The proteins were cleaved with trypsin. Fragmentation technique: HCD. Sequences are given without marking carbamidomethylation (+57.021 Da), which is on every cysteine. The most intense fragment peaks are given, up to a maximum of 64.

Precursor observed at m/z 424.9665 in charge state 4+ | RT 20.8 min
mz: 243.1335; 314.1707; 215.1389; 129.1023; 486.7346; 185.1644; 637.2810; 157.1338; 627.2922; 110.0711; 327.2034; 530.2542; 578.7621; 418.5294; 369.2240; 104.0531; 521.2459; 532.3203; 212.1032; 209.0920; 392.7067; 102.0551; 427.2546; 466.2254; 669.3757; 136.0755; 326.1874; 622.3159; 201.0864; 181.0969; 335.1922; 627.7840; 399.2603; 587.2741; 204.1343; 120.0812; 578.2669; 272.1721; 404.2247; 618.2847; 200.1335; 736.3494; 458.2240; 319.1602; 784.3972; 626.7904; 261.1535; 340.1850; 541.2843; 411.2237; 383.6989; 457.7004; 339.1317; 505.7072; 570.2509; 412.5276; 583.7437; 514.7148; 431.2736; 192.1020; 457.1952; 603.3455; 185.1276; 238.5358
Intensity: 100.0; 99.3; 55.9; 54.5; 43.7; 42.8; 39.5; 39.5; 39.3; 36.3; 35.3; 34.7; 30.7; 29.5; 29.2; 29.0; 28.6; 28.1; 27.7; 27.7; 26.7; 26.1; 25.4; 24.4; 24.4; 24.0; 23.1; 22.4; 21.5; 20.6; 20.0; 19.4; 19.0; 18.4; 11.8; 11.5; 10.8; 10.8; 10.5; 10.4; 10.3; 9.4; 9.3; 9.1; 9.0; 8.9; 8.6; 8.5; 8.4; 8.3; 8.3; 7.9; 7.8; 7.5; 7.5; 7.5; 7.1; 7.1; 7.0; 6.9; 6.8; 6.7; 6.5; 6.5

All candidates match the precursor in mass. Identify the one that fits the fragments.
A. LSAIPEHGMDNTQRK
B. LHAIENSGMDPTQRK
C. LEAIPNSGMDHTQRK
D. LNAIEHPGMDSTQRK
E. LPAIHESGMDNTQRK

LEAIPNSGMDHTQRK, choice C.

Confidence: very strong
Peaks accounted for: 431.27 is y3; 532.32 is y4; 669.38 is y5; 335.19 is y5^2; 784.40 is y6; 392.71 is y6^2; 458.22 is y7^2; 486.73 is y8^2; 530.25 is y9^2; 587.27 is y10^2; 243.13 is b2; 314.17 is b3; 427.25 is b4; 129.10 is y1-H2O; 326.19 is y5-H2O^2; 383.70 is y6-H2O^2; 521.25 is y9-H2O^2; 578.27 is y10-H2O^2; 578.76 is y10-NH3^2; 626.79 is y11-H2O^2; 627.29 is y11-NH3^2; 215.14 is a2; 399.26 is a4; 157.13 is internal AI-CO; 185.13 is internal AI; 201.09 is internal EA; 212.10 is internal PN; 411.22 is internal EAIP; 102.06 is imm E; 104.05 is imm M; 110.07 is imm H